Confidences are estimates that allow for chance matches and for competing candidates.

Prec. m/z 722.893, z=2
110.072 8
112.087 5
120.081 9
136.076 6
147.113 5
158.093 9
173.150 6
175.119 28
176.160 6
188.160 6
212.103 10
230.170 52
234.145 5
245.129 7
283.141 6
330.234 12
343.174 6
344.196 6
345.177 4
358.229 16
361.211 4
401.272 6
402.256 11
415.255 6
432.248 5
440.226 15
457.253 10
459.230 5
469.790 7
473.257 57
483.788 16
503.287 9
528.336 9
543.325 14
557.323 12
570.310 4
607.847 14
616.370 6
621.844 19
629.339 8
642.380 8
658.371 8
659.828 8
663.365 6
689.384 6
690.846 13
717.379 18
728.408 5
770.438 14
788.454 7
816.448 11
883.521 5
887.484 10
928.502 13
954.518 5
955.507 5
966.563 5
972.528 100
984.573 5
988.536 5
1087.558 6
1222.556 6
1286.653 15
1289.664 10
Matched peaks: {"y1": 175.119, "y4": 457.253, "y6": 629.339, "y7": 728.408, "y9": 972.528, "y10": 1087.558, "b1": 358.229, "b2": 473.257, "b3": 570.310, "b4": 717.379, "b5": 816.448, "b6": 887.484, "b7": 988.536, "y1-NH3": 158.093, "y3-NH3": 343.174, "y4-NH3": 440.226, "y9-H2O": 954.518, "y9-NH3": 955.507, "a1": 330.234, "a4": 689.384, "a5": 788.454, "int PN": 212.103, "int PF": 245.129, "int PNA": 283.141, "int PFV": 344.196, "imm(R-NH3)": 112.087, "imm(F)": 120.081, "whole tag": 230.170}
Best match: (tmt)-QDPFVATPNAR - very strong, 99%
Modifications: a TMT 6/10/11-plex tag on the N-terminus
Theoretical neutral mass: 1443.7673 Da
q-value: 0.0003
Protein match: GM14617p (Mccc1, Q9V9T5)
Location: 509-519
Neutral mass: 1443.771 Da
Order taken from the database: P8-A10

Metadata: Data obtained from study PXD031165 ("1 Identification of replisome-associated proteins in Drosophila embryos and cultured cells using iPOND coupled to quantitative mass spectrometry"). The sample was sourced from Drosophila melanogaster. Protease for the digest: trypsin. Peptide fragmentation: HCD.